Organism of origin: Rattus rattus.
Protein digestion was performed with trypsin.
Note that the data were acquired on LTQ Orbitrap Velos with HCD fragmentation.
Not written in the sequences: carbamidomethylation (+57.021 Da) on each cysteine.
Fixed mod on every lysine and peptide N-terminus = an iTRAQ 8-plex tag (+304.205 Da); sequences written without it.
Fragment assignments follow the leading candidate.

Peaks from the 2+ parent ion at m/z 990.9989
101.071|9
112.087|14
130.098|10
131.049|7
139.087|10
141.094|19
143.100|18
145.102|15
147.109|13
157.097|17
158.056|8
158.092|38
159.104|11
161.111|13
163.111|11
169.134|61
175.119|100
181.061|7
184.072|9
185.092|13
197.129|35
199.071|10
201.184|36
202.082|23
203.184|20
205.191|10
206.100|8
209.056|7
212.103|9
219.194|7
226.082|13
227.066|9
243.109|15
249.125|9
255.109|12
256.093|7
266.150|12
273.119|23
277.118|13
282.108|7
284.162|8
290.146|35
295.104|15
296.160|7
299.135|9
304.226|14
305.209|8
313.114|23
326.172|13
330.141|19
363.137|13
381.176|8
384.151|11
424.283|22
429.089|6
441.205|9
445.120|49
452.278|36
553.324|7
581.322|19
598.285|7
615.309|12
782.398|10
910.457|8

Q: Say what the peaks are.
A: y1 = 175.119, y2 = 290.146, y5 = 615.309, b1 = 452.278, b2 = 581.322, b4 = 782.398, b5 = 910.457, y1-17 = 158.092, y2-17 = 273.119, y5-17 = 598.285, a1 = 424.283, a2 = 553.324, internal SPV-18 = 266.150, internal SPV = 284.162, internal NSP = 299.135, internal PVE = 326.172, internal SNQ = 330.141, immonium Q = 101.071, immonium R-17 = 112.087, tag ion = 305.209

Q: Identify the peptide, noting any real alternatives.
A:
- FESNQLAANSPVEDR: 99%

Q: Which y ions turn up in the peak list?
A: y1, y2 and y5.

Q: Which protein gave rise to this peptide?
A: [Pyruvate dehydrogenase [acetyl-transferring]]-phosphatase 2, mitochondrial (Pdp2, O88484, Rattus norvegicus), residues 110 to 124.

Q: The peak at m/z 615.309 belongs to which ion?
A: Ion y5 is the peak at m/z 615.309: the last 5 residues (PVEDR), charge 1+.

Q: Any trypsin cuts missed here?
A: There are none.